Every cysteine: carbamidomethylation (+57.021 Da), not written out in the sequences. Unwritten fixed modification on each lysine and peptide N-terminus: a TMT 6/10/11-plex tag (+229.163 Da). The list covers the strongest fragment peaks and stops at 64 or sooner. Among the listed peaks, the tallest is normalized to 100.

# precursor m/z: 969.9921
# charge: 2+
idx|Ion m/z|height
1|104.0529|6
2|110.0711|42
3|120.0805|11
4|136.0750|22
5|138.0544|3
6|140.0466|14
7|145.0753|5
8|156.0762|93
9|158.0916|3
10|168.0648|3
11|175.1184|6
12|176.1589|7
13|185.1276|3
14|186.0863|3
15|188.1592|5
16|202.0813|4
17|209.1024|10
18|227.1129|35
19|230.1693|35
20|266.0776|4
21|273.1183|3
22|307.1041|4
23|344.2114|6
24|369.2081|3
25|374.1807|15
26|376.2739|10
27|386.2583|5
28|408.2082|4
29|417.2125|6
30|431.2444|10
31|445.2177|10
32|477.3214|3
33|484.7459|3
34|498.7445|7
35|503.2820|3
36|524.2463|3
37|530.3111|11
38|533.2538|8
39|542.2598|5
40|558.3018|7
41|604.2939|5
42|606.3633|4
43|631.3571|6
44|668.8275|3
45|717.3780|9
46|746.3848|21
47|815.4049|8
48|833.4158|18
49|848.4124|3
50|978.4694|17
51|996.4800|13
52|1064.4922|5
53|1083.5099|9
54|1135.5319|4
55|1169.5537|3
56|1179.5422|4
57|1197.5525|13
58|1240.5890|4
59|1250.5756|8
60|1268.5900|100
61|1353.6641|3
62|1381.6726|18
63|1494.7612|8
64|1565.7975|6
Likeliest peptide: NSVTDSYSNAILAFAH (confidence 99%)
Monoisotopic mass: 1937.9686 Da
Precursor error: +0.5 ppm
Cleavages seen: 15 of 15
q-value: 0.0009
Order taken from the database: none
Peak identities: Imm-H = 110.0711, Imm-F = 120.0805, Imm-Y = 136.0750, y(1) = 156.0762, int(NA-28) = 158.0916, int(AI) = 185.1276, int(NA) = 186.0863, int(SN) = 202.0813, y(2)-18 = 209.1024, y(2) = 227.1129, whole tag = 230.1693, int(SNA) = 273.1183, b(1) = 344.2114, y(3) = 374.1807, b(2) = 431.2444, y(4) = 445.2177, b(3) = 530.3111, y(5) = 558.3018, b(4) = 631.3571, b(5) = 746.3848, b(6)-18 = 815.4049, b(6) = 833.4158, b(7)-18 = 978.4694, b(7) = 996.4800, b(8) = 1083.5099, a(9) = 1169.5537, b(9)-18 = 1179.5422, b(9) = 1197.5525, a(10) = 1240.5890, b(10)-18 = 1250.5756, b(10) = 1268.5900, b(11) = 1381.6726, b(12) = 1494.7612, b(13) = 1565.7975

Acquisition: The biological material was derived from Nematostella vectensis. Experimental condition: material: decellularized mesoglea (extracellular matrix). Enzyme used for proteolysis: trypsin. The mass spectrometer was Q Exactive.